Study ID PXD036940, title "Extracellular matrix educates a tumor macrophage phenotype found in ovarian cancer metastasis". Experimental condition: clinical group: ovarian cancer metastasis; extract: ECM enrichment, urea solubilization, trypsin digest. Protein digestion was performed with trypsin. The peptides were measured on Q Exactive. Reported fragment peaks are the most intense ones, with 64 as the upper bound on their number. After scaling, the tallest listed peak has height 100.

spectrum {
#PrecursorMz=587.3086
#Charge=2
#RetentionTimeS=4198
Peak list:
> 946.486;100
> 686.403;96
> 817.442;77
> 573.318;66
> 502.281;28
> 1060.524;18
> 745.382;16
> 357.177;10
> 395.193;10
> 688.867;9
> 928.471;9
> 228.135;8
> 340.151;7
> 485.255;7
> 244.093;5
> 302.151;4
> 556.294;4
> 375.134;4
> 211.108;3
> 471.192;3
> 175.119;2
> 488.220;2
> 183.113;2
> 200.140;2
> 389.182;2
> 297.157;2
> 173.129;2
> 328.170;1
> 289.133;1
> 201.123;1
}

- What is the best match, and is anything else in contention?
  LNEMIAPVMR 0.99

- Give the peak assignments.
  946.486: y8
686.403: y6
817.442: y7
573.318: y5
502.281: y4
1060.524: y9
357.177: b3
928.471: y8-H2O
228.135: b2
340.151: b3-NH3
485.255: y4-NH3
244.093: NE internal
556.294: y5-NH3
375.134: NEM internal
211.108: b2-NH3
471.192: b4-NH3
175.119: y1
488.220: b4
200.140: a2
328.170: PVM internal
289.133: y2-NH3